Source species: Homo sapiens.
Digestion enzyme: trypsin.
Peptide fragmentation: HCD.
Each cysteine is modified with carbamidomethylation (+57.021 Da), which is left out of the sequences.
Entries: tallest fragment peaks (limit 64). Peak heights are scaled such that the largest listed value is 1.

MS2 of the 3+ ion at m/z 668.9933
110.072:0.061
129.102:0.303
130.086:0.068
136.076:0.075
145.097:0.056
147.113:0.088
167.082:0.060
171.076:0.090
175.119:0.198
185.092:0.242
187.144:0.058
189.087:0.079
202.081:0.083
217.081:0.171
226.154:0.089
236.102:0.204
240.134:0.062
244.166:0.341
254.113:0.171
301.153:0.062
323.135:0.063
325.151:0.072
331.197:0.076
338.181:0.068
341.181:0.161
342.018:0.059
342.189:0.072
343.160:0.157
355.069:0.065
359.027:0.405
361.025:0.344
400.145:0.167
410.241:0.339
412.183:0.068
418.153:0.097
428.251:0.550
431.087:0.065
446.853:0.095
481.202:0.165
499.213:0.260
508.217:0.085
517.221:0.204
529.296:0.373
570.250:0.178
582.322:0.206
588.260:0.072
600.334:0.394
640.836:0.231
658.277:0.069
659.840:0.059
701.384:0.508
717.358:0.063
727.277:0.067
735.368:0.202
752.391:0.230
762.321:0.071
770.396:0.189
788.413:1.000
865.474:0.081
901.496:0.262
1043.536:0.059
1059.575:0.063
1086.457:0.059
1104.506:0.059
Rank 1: TDNSVASSPSSAISTATPSPK
Estimated confidence: 99%
Modified residues: none | Molecular formula: C82H137N23O35 | Theoretical neutral mass: 2003.9647 Da | Source protein: Lysine-specific demethylase 6A (KDM6A, O15550) | Residues: 811-831 | Residues the ladder does not order: T1-D2, N3-S4, P9-S10, S11-A12
Annotation: {"y1-H2O": 129.102, "y1-NH3": 130.086, "y1": 147.113, "int(SP-H2O)": 167.082, "int(SP)": 185.092, "a2": 189.087, "int(NS)": 202.081, "b2": 217.081, "y2-H2O": 226.154, "y2": 244.166, "y3": 331.197, "y7-H2O 2+": 342.189, "int(ASSP)": 343.160, "b4-H2O": 400.145, "y4-H2O": 410.241, "b4": 418.153, "y4": 428.251, "b5-H2O": 499.213, "b5": 517.221, "y5": 529.296, "b6-H2O": 570.250, "y6-H2O": 582.322, "b6": 588.260, "y6": 600.334, "y7": 701.384, "b8": 762.321, "y8-H2O": 770.396, "y8": 788.413, "y9": 901.496, "y11": 1059.575, "b12-H2O": 1086.457}